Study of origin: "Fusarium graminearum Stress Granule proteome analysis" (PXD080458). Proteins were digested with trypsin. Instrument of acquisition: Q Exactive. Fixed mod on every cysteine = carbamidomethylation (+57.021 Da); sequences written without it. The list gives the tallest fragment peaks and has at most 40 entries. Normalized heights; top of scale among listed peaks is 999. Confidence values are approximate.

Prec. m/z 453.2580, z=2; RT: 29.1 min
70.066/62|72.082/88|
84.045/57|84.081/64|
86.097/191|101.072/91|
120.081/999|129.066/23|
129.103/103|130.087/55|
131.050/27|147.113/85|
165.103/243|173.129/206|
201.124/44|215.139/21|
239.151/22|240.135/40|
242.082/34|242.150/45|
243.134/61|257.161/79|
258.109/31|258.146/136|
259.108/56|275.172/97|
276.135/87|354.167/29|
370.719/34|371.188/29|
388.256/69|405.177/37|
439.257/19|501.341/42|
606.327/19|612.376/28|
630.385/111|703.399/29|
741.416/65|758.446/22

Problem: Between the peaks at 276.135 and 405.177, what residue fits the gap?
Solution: Between the peaks lies a gap of 129.042, matching glutamate (E), for which the residue mass is 129.043.

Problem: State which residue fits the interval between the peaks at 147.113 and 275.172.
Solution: The gap is 128.059, which matches glutamine (Q), residue mass 128.059.

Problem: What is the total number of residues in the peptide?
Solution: 7 amino acid residues.

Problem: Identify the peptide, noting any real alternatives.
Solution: FQELIQK, probability 99%

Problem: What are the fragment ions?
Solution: y1 (147.113), y2 (275.172), y3 (388.256), y4 (501.341), y5 (630.385), y6 (758.446), b2 (276.135), b3 (405.177), y1-H2O (129.103), y1-NH3 (130.087), y2-H2O (257.161), y2-NH3 (258.146), y5-H2O (612.376), y6-NH3 (741.416), y6-H2O++ (370.719), b2-NH3 (259.108), int(EL-CO) (215.139), int(IQ) (242.150), int(EL) (243.134), int(QE) (258.109), imm(E-H2O) (84.045), imm(K-NH3) (84.081), imm(L/I) (86.097), imm(Q) (101.072), imm(F) (120.081)